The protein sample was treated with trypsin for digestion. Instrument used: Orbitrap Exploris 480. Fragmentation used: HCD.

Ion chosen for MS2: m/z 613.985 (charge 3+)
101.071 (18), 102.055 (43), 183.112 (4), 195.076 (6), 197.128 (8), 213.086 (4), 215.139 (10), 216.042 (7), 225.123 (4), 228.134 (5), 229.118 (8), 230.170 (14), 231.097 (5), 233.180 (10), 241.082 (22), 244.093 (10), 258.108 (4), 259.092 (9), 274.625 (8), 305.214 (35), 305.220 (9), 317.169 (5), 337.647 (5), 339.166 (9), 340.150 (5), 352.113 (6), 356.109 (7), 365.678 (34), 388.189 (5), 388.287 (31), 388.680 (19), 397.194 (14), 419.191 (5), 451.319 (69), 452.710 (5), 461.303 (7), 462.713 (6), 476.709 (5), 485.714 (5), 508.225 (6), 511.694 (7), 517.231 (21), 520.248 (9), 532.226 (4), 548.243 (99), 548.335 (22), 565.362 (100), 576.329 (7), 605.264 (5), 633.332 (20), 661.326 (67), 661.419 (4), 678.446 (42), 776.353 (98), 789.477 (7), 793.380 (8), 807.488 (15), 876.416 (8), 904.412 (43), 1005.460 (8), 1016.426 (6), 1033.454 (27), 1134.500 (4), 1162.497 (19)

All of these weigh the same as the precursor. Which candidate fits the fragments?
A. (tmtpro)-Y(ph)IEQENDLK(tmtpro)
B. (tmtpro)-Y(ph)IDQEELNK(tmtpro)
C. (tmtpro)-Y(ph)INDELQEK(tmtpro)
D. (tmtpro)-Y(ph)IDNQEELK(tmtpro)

The peptide is (tmtpro)-Y(ph)IDQEELNK(tmtpro) (B). Matched fragment ions of the b and y series: 3 for A, 10 for B, 3 for C and 4 for D.

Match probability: 99%
Identified fragments: 451.319 y1, 565.362 y2, 678.446 y3, 807.488 y4, 548.243 b1, 661.326 b2, 776.353 b3, 904.412 b4, 1033.454 b5, 1162.497 b6, 548.335 y2-NH3, 661.419 y3-NH3, 789.477 y4-H2O, 1016.426 b5-NH3, 520.248 a1, 633.332 a2, 876.416 a4, 1005.460 a5, 1134.500 a6, 228.134 int. LN, 229.118 int. ID, 231.097 int. EE-CO, 241.082 int. EE-H2O, 244.093 int. DQ, 258.108 int. QE, 259.092 int. EE, 101.071 immonium Q, 102.055 immonium E, 216.042 immonium Y(ph), 305.214 cleaved tag